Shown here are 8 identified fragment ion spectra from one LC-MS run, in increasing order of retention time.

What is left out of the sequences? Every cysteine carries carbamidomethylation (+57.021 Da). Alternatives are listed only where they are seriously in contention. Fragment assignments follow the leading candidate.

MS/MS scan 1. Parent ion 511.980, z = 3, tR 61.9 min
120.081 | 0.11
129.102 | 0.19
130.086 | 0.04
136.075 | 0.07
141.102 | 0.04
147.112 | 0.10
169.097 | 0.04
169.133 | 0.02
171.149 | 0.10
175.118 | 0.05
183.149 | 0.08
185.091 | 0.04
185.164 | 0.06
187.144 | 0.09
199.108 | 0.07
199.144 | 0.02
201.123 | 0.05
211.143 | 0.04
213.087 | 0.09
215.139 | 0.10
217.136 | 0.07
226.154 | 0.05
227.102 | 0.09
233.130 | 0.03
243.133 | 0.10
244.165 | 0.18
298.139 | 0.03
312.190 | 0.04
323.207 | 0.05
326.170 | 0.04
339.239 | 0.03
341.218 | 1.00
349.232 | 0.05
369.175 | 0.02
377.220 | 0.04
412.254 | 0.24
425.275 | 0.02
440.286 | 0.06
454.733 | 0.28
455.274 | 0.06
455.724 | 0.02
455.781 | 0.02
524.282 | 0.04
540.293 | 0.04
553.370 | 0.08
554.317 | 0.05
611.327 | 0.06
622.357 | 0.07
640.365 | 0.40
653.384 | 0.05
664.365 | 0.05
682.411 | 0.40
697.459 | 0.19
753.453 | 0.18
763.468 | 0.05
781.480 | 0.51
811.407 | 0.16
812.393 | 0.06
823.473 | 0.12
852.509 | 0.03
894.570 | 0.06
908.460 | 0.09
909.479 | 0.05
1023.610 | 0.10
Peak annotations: y1-18 129.10, y1-17 130.09, int(AP-28) 141.10, y1 147.11, int(AP) 169.10, int(PL-28) 183.15, int(LT-28) 187.14, int(PL) 211.14, int(LT) 215.14, b2 226.15, int(LE) 243.13, y2 244.17, int(PLT) 312.19, y3-18 323.21, b3 339.24, y3 341.22, y4 412.25, int(PLTL) 425.28, b4 440.29, b5 553.37, int(PLTLE) 554.32, y6-18 622.36, y6 640.37, int(PLTLEV) 653.38, b6 682.41, y7 753.45, b7-18 763.47, b7 781.48, b8 894.57, b9 1023.61
Peptide candidates:
  KPLTLEVIEVAPPK [very strong]

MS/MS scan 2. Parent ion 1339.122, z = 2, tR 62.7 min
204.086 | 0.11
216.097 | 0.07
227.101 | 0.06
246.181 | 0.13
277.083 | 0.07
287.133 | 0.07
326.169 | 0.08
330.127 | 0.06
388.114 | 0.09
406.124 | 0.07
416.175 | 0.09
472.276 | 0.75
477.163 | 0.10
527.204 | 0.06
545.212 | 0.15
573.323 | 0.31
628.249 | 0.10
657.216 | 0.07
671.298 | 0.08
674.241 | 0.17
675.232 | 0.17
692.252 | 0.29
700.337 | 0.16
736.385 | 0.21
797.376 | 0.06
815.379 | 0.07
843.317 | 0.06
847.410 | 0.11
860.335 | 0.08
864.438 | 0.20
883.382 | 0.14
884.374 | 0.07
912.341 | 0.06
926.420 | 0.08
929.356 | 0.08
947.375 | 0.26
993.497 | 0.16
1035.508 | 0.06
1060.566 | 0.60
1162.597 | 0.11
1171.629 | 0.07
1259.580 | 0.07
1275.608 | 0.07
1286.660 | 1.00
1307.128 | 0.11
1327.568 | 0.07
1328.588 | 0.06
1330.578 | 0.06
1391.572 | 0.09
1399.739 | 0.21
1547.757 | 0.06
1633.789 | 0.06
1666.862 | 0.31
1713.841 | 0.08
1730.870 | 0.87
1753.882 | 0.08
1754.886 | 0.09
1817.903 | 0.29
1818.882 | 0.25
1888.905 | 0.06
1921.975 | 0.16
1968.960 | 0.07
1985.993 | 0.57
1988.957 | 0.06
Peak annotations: b2 216.10, int(PE) 227.10, y2 246.18, int(EM(ox)) 277.08, b3 287.13, int(EPV) 326.17, int(AEE) 330.13, int(EEM(ox)-18) 388.11, int(EEM(ox)) 406.12, b4 416.18, y4 472.28, int(AEEM(ox)) 477.16, b5-18 527.20, b5 545.21, y5 573.32, b6-18 674.24, b6-17 675.23, b6 692.25, y6 736.39, b8-17 843.32, y7-17 847.41, b8 860.34, y7 864.44, b9-64 883.38, b9-18 929.36, b9 947.38, y18^2 993.50, y9 1060.57, y11 1286.66, b13 1391.57, y12 1399.74, y14 1633.79, y15-64 1666.86, y15-17 1713.84, y15 1730.87, y16 1817.90, y17 1888.91, y18-64 1921.98, y18-17 1968.96, y18 1985.99
Peptide candidates:
  TNAEEM(ox)PASPSM(ox)LPEPVQYTPEVK [very strong]

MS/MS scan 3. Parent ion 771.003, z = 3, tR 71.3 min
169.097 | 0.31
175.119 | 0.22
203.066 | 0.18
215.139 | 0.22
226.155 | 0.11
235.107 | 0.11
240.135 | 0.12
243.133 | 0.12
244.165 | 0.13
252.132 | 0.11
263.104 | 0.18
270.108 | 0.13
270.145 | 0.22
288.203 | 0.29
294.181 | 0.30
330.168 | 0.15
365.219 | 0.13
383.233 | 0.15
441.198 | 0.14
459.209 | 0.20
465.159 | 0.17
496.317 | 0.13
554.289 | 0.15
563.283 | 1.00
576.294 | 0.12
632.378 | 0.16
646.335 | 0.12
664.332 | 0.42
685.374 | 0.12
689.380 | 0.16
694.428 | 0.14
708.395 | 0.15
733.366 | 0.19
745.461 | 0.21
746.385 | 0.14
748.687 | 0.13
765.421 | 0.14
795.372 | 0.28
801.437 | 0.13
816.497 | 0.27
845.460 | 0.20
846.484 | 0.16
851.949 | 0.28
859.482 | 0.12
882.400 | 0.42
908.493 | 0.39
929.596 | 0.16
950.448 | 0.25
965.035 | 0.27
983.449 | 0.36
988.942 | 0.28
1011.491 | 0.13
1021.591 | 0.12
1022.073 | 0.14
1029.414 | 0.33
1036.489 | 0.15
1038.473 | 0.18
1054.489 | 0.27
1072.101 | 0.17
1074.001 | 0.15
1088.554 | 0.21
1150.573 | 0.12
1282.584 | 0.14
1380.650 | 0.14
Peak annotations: b2 203.07, int(PGD) 270.11, y2 294.18, b4 465.16, y5 563.28, y6 664.33, y7 795.37, y8 882.40, y9 983.45, b9 1029.41, y10-18 1036.49, y10 1054.49, y12 1282.58
Peptide candidates:
  SDFDFSSKDPMATSMTPGDFK [very strong]

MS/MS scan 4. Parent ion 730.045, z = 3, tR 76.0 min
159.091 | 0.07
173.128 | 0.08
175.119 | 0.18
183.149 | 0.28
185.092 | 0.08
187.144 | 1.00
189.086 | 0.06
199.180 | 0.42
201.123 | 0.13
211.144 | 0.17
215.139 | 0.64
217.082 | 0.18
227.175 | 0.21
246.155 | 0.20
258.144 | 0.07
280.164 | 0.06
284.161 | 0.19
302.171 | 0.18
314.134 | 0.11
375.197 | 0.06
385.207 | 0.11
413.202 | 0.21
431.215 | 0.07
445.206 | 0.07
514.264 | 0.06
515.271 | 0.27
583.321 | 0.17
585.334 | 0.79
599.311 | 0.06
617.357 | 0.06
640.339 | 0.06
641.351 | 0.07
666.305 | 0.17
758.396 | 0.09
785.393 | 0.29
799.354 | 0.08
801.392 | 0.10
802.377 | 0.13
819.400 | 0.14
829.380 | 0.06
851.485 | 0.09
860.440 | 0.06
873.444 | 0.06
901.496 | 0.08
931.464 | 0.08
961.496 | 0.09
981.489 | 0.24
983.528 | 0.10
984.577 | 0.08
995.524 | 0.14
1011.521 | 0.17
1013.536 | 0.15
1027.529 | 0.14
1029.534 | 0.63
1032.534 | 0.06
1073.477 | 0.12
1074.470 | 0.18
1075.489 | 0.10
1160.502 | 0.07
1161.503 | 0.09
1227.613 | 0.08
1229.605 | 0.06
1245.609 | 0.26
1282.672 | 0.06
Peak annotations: a2 199.18, b2 227.18, y2-17 258.14, y15^2 873.44, y8 901.50, y17^2 981.49, y9 1032.53, y11 1282.67
Peptide candidates:
  LLTDDYGKHLMGVEDLLQK [strong]

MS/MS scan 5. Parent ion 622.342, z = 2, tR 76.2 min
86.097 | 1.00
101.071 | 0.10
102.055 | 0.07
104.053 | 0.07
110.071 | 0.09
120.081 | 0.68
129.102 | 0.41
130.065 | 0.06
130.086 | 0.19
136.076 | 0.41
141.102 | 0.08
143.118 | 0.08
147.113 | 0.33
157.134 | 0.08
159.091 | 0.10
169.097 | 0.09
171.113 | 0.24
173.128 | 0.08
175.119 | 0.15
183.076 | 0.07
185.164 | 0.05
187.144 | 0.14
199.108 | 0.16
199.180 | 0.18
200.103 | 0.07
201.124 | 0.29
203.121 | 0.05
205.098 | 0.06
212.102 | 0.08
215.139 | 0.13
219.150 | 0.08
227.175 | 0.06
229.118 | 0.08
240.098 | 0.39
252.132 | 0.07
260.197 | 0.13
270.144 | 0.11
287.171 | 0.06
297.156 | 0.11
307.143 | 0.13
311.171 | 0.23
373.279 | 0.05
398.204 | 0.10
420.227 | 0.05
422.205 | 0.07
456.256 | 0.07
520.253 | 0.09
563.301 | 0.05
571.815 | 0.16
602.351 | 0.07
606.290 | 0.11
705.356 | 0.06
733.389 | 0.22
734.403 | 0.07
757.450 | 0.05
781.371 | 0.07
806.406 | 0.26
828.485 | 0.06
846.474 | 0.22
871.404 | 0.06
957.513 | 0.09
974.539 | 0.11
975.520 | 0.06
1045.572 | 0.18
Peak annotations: immonium L/I 86.10, immonium Q 101.07, immonium M 104.05, y1-18 129.10, y1-17 130.09, y1 147.11, a2 171.11, b2 199.11, b3-18 252.13, y2 260.20, b3 270.14, int(PAQ) 297.16, y3 373.28, b4 398.20, y10-17^2 563.30, y10^2 571.82, y5 602.35, y6 733.39, y7 846.47, b8 871.40, y8-17 957.51, y8 974.54, y9 1045.57
Peptide candidates:
  TPAQIMNDLLK [very strong]

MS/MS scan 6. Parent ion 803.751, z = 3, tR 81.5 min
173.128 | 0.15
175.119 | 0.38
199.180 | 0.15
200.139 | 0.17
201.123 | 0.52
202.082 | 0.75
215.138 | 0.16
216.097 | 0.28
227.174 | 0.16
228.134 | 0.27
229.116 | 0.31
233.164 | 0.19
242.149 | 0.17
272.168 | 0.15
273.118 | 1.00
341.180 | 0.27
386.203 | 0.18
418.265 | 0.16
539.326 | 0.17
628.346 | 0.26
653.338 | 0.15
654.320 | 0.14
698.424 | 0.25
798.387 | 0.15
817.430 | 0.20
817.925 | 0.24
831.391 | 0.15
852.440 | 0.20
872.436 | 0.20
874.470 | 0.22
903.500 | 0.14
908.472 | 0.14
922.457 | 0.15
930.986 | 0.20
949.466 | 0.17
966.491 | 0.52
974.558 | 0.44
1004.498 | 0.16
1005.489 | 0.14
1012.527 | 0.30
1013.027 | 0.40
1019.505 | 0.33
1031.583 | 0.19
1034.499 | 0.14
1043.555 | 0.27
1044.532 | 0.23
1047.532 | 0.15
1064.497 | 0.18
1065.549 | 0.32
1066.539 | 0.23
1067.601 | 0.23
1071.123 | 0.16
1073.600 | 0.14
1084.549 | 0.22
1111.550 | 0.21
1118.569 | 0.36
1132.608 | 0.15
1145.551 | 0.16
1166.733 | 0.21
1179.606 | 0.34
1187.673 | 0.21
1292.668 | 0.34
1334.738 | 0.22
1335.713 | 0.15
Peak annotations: y4-17^2 201.12, b2 202.08, b3 273.12, b4 386.20, y4 418.27, y15^2 817.43, y15^2 M+1 817.93, b8-18 872.44, y8 903.50, y17^2 930.99, y9 974.56, b9 1004.50, y18^2 1012.53, y18^2 M+1 1013.03, y10 1073.60, y11 1187.67, y12 1334.74
Peptide candidates:
  SNAIYNLNNAFNVAEDKLGLTK [very strong]

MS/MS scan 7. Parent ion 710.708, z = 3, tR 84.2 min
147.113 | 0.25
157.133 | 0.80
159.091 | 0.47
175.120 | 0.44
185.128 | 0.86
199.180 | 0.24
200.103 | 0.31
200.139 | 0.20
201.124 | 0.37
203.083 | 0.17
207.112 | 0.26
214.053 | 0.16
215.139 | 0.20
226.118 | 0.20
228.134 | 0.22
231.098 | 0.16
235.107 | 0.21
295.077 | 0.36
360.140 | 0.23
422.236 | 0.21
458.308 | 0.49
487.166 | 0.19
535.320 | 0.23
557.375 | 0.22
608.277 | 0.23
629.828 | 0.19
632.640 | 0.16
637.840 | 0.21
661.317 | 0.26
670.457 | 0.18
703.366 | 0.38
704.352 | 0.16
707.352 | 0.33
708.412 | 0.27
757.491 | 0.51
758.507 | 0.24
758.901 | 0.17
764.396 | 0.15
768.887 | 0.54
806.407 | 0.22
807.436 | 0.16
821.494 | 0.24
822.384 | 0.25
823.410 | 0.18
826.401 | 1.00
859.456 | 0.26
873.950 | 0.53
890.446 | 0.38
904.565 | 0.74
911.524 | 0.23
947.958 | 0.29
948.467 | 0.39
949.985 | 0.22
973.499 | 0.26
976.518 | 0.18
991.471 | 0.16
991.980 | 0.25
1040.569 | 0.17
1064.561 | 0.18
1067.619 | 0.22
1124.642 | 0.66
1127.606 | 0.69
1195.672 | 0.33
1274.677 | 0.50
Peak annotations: y1 147.11, a2 157.13, b2 185.13, int(TEE) 360.14, y3 422.24, y4 535.32, y10^2 637.84, y12^2 758.90, y14^2 873.95, y7 911.52, y16^2 973.50, y8 1040.57, y9 1127.61, y10 1274.68
Peptide candidates:
  LAAQTEELFSETFKLFQK [very strong]

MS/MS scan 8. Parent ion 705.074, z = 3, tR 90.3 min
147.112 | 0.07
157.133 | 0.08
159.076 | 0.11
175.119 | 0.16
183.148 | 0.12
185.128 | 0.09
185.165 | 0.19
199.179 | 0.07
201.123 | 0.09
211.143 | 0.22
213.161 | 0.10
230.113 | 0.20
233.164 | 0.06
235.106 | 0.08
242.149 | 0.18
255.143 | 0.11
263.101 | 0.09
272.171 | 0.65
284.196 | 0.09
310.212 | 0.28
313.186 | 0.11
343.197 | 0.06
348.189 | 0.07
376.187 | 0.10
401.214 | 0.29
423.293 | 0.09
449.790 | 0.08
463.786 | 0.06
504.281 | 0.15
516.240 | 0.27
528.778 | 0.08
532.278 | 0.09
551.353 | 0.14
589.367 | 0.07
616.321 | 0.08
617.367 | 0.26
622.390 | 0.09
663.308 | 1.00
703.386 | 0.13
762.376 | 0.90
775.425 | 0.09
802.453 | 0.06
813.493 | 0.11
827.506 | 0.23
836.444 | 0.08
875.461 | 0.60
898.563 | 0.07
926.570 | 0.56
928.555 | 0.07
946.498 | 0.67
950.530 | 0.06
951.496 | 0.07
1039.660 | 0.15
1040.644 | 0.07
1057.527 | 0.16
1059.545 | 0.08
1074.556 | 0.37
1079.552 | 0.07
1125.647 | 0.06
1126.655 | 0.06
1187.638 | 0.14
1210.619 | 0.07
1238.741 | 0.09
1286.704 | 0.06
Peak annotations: int(AL-28) 157.13, y1 175.12, int(IP-28) 183.15, int(AL) 185.13, int(LV-28) 185.17, int(IP) 211.14, int(LV) 213.16, int(DF-28) 235.11, int(IQ) 242.15, y2-17 255.14, int(DF) 263.10, y2 272.17, int(ALV) 284.20, int(PLV) 310.21, int(IQA) 313.19, int(DFI) 376.19, y3 401.21, int(IPLV) 423.29, b8^2 463.79, b4 504.28, y4 516.24, y9-18^2 528.78, int(PLVIQ) 551.35, a5 589.37, b5 617.37, int(PLVIQA) 622.39, y5 663.31, y6 762.38, b7 827.51, y7 875.46, b8 926.57, y8 946.50, b9 1039.66, y9-17 1057.53, y9 1074.56, y10 1187.64, b11 1238.74, y11 1286.70
Peptide candidates:
  LKDFIPLVIQALVFDEPR [very strong]

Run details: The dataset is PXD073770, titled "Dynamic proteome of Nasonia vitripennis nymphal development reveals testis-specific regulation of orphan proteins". Sampled organism(s): Nasonia vitripennis. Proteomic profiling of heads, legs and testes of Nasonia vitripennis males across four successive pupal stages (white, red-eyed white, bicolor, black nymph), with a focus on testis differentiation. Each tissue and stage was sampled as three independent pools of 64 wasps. Proteins were proteolysed with trypsin. Spectra from Q Exactive HF.